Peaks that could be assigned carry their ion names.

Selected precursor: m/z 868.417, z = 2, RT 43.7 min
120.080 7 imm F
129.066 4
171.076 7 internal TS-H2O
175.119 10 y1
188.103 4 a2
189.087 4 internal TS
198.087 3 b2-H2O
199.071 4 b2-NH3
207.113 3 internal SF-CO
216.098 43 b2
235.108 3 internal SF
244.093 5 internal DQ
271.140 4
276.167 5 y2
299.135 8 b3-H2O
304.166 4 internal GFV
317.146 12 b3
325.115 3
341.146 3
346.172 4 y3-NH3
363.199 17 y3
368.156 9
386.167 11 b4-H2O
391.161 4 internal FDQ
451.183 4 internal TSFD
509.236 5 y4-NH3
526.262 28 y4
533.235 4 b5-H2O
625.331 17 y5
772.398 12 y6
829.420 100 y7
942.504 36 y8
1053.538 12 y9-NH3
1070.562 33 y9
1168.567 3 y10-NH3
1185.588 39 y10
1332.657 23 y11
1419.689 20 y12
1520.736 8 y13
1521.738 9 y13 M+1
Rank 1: TNTSFDQIGFVYSTR
Est. probability: 0.99
Other candidates: n/a
PTMs: none
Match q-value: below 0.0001

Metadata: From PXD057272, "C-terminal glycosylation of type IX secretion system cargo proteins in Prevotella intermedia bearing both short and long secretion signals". In terms of species, the sample is from Prevotella intermedia ATCC 25611 = DSM 20706. The study characterises C-terminal glycosylation and signal cleavage of type IX secretion system cargo proteins in Prevotella intermedia, which carry short or long C-terminal signal domains. Membrane and outer membrane vesicle fractions were partially deglycosylated, separated by SDS-PAGE into gel segments and analysed by LC-MS/MS; culture fluid proteins below 10 kDa were analysed to locate cleavage sites. Experimental condition: strain: ATCC 25611; medium: brain-heart infusion and tryptic soy broth with hemin, vitamin K and cysteine; time: 24 h growth. The digesting enzyme was trypsin. The instrument used was Orbitrap Fusion Lumos.